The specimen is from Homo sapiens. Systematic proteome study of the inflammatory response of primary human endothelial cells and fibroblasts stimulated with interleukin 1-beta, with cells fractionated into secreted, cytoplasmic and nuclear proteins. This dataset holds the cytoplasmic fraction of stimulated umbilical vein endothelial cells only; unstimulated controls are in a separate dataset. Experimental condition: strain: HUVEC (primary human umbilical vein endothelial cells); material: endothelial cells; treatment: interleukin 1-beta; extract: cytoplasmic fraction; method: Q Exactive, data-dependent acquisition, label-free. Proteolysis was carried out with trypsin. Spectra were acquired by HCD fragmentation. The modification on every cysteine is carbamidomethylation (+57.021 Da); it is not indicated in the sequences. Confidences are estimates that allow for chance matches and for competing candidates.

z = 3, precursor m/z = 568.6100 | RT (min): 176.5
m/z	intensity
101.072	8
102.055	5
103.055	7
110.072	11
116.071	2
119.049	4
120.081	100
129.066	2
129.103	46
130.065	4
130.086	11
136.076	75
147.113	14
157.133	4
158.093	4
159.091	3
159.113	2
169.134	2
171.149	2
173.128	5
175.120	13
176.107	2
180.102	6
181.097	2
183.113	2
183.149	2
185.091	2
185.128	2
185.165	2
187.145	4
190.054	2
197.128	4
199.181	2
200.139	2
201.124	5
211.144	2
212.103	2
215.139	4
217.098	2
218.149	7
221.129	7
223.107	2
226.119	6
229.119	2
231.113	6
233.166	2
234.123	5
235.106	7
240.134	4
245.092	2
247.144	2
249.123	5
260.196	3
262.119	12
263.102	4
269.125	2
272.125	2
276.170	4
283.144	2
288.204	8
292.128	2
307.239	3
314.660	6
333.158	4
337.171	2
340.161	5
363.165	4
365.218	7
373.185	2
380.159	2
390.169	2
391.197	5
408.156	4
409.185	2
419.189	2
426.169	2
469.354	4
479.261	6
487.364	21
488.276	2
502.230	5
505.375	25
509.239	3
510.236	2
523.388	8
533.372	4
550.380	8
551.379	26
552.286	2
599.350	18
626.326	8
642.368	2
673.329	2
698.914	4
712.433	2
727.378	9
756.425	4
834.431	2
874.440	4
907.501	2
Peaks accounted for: 147.113: y1, 218.149: y2, 365.218: y3, 183.113: y3(2+), 479.261: y4, 240.134: y4(2+), 626.326: y5, 727.378: y6, 874.440: y7, 276.170: b2, 391.197: b3, 129.103: y1-18, 130.086: y1-17, 200.139: y2-18, 201.124: y2-17, 373.185: b3-18, 333.158: internal NFA, 363.165: internal TFN, 409.185: internal FNF, 510.236: internal FTFN, 120.081: imm F, 136.076: imm Y
Possible sequences:
* FKDFYQ(deam)FTFNFAK [90%]
* FKDFYQFTFNFAK at M+1 [5%]
Bonds covered: 9 of 12 | Protein match: DCN1-like protein 1 (DCUN1D1, Q96GG9) | Measured neutral mass: 1702.808 Da | Order not fixed by the main ion series: F1-K2, F4-Q6